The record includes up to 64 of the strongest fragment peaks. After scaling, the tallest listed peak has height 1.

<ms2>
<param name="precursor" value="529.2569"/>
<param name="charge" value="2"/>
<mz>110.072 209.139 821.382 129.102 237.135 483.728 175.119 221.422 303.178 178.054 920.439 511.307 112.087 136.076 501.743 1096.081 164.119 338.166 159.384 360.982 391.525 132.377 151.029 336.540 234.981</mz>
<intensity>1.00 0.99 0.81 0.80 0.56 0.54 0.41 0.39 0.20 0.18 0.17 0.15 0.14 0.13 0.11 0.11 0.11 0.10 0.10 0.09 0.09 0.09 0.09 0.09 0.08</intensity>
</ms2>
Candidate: HVYEPEQR, probability 0.95
Modifications: none; Theoretical neutral mass: 1056.4989 Da; Bond coverage: 3 of 7; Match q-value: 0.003; Measured neutral mass: 1056.499 Da
Marked peaks: 175.12 -> y1, 303.18 -> y2, 821.38 -> y6, 237.14 -> b2, 209.14 -> a2, 110.07 -> imm(H), 112.09 -> imm(R-NH3), 136.08 -> imm(Y)

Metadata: Protein cleavage by trypsin. Measurements were performed with Orbitrap Fusion as the instrument. Note that fragments of known charge are reported as if singly charged.